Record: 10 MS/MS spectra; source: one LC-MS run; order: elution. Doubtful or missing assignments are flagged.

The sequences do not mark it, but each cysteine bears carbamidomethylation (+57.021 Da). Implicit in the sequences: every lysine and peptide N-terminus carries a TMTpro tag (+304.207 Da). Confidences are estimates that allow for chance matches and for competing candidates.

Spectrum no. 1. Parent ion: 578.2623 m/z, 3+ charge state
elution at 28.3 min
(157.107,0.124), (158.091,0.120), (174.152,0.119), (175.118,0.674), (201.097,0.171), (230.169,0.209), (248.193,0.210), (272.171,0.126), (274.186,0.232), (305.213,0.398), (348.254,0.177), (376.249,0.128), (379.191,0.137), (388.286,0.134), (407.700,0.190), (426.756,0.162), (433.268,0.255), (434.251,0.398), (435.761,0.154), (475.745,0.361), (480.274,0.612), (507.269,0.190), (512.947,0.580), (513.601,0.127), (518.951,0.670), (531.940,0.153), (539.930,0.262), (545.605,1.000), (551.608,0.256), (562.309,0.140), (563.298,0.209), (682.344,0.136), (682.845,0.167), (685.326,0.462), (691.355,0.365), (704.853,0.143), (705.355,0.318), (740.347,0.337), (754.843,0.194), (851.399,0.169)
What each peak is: nothing assigned
Shortlist: no peptide assigned
Measured neutral mass: 1731.765 Da

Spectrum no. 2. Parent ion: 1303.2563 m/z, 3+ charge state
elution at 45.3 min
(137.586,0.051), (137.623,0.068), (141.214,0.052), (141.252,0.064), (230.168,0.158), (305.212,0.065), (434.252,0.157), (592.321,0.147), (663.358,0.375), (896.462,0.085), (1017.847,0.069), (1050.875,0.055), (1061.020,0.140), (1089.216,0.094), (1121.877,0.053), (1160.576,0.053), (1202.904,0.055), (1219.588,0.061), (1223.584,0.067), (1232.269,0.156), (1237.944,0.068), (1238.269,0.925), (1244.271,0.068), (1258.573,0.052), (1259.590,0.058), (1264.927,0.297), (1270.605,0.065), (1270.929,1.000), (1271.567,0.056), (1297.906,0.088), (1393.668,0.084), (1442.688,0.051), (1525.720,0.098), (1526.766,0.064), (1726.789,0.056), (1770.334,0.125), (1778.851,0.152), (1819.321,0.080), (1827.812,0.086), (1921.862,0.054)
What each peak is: nothing assigned
Shortlist: none found
Measured neutral mass: 3906.747 Da

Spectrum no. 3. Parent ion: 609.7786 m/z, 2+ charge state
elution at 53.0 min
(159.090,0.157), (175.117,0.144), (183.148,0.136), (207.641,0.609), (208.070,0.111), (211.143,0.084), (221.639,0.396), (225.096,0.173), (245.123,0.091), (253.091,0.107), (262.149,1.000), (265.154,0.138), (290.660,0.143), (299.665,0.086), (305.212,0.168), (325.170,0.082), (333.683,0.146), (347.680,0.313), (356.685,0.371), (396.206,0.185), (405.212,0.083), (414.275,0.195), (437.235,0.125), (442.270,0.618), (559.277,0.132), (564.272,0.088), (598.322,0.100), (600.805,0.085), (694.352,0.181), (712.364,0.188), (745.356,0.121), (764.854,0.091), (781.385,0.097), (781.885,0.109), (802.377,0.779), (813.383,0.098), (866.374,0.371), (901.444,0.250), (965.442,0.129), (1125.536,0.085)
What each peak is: y2 262.149 | b1 442.270 | b4-H3PO4 2+ 356.685 | a1 414.275 | b4-H3PO4 712.364 | intact tag 305.212 | y1 175.117 | b3-H3PO4 598.322 | y2-NH3 245.123
Shortlist:
1) HSS(ph)NFSR, favoured
2) HS(ph)SNFSR, outside chance
Localization is not certain.
Protein's organism: Homo sapiens | Measured neutral mass: 1217.543 Da

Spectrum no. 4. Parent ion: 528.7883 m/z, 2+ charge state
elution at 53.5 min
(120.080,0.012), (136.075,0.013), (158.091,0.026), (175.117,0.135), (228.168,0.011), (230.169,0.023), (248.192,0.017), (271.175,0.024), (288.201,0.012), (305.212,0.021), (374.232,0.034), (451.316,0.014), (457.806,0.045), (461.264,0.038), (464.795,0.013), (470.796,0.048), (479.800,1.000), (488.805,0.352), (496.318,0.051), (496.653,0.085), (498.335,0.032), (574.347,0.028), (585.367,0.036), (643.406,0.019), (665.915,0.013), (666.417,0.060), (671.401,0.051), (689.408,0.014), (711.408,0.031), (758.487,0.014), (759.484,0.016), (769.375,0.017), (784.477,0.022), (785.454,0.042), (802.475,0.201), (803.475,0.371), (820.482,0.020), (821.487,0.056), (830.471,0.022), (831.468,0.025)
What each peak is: nothing assigned
Shortlist: no reliable match
Measured neutral mass: 1055.562 Da

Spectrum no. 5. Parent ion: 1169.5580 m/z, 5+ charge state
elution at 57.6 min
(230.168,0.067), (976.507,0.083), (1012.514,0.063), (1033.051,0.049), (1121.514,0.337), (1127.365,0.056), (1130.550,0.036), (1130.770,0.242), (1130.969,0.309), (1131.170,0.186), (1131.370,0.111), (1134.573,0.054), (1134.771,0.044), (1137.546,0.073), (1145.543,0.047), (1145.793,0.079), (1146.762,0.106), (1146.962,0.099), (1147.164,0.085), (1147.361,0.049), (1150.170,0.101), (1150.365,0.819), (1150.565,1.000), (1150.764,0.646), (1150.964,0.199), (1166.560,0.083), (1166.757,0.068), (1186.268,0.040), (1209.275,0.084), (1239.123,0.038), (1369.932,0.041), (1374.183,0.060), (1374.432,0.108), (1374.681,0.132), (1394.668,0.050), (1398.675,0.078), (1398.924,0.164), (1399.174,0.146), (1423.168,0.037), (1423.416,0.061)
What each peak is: nothing assigned
Shortlist: unidentified
Measured neutral mass: 5842.754 Da

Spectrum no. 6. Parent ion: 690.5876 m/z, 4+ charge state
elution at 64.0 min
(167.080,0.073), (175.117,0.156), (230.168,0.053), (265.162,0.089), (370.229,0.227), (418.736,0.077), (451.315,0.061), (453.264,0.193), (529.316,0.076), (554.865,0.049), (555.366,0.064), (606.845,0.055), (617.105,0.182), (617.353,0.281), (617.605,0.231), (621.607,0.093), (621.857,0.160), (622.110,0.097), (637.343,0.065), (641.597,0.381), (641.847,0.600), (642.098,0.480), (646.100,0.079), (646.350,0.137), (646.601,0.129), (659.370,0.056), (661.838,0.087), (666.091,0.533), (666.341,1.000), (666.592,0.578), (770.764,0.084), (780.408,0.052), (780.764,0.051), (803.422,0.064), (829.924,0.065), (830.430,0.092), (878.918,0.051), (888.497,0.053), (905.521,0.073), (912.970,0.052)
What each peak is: nothing assigned
Shortlist: unassigned
Measured neutral mass: 2758.321 Da

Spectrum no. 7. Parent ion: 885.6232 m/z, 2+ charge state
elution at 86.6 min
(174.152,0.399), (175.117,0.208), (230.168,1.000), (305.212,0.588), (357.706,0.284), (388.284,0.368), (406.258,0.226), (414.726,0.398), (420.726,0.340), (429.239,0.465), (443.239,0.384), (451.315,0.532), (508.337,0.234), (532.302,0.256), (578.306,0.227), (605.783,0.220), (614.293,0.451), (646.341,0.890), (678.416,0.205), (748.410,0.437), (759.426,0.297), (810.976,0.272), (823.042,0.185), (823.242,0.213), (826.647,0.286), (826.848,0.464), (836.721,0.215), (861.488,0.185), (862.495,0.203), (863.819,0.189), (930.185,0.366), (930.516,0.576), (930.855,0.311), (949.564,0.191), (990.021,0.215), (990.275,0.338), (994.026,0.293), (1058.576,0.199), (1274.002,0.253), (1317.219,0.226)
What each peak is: nothing assigned
Shortlist: unknown
Measured neutral mass: 1769.232 Da

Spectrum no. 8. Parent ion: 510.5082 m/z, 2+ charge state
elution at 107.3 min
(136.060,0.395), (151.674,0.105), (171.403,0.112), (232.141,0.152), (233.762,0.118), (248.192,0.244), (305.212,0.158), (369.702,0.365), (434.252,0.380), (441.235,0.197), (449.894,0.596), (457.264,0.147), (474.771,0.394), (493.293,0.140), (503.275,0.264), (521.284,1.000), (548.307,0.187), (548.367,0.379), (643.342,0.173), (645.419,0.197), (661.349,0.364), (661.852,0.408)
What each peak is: nothing assigned
Shortlist: no reliable match
Measured neutral mass: 1019.002 Da

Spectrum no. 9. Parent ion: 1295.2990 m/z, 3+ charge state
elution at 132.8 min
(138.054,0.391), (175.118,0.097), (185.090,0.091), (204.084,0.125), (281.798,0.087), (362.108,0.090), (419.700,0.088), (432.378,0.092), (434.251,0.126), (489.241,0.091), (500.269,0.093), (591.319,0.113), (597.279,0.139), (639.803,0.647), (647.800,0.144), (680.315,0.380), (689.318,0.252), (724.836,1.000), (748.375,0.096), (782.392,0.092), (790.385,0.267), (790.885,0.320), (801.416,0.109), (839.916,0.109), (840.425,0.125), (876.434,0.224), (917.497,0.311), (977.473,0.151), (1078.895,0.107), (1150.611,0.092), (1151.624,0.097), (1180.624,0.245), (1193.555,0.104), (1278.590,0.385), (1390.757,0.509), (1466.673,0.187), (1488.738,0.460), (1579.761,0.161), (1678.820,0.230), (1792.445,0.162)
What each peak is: nothing assigned
Shortlist: unidentified
Measured neutral mass: 3882.875 Da

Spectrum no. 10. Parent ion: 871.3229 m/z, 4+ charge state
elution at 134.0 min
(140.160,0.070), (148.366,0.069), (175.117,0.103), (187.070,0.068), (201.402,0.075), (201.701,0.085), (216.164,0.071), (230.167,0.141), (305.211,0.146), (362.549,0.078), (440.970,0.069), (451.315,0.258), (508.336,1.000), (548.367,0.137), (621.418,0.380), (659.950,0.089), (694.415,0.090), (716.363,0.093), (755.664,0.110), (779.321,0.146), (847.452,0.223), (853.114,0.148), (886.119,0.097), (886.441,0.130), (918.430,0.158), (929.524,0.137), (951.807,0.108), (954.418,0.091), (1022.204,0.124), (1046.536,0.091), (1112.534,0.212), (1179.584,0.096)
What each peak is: nothing assigned
Shortlist: unassigned
Measured neutral mass: 3481.262 Da

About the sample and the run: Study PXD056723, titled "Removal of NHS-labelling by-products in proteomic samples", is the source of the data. Species in the dataset: Homo sapiens and Bos taurus. The sample: strain: Expi293; material: cell line tryptic peptides; treatment: pooled quench conditions; extract: phosphopeptide enriched (Zr IMAC); pooled channels: Tris, hydroxylamine, methylamine quench. Digested with trypsin. Fragmentation: HCD; instrument: Orbitrap Ascend.